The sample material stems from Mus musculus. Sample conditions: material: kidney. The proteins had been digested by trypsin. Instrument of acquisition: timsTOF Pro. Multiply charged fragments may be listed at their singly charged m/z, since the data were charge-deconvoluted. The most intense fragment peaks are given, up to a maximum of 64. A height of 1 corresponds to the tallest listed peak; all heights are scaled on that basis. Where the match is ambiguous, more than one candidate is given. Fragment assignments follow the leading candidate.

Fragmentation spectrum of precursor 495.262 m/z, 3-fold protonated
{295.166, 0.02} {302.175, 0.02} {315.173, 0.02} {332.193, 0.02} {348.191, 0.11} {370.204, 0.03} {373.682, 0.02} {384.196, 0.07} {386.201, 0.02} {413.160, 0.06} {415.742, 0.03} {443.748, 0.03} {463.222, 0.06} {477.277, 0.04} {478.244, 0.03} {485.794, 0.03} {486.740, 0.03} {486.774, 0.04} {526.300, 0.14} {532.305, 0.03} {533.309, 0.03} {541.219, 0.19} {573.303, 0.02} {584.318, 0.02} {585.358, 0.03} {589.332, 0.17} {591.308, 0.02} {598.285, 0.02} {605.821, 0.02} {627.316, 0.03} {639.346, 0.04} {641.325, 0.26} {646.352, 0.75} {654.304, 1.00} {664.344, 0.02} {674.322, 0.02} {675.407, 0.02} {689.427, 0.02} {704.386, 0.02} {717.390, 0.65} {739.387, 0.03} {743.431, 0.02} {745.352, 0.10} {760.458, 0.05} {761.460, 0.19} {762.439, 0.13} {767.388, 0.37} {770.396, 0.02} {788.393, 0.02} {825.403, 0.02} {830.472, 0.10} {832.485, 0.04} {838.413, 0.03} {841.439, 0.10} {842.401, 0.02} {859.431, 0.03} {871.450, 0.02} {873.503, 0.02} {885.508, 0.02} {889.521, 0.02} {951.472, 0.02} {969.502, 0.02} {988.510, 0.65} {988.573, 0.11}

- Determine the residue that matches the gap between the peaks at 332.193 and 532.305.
  Gap of 200.112 observed, consistent with residue mass 200.116 for lysine (K) with lactylation.

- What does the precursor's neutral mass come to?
  1482.764 Da, obtained as 3 × (m/z − 1.00728).

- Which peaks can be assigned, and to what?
  332.193 [y4]; 532.305 [y5]; 589.332 [y6]; 295.166 [y6^2+]; 646.352 [y7]; 717.390 [y8]; 830.472 [y9]; 415.742 [y9^2+]; 413.160 [b4]; 541.219 [b6]; 654.304 [b7]; 767.388 [b8]; 384.196 [b8^2+]; 739.387 [a8]; 386.201 [internal AGGK[+72.0211]]

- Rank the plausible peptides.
    M[+15.9949]GHAGAIIAGGK[+72.0211]GGAK, probability 85%
  M[+15.9949]GHAGAIIAGGKGGAK[+72.0211], probability 5%

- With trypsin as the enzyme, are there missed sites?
  None were missed.

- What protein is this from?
  Succinate--CoA ligase [ADP/GDP-forming] subunit alpha, mitochondrial (Suclg1, Q9WUM5), residues 297 to 312.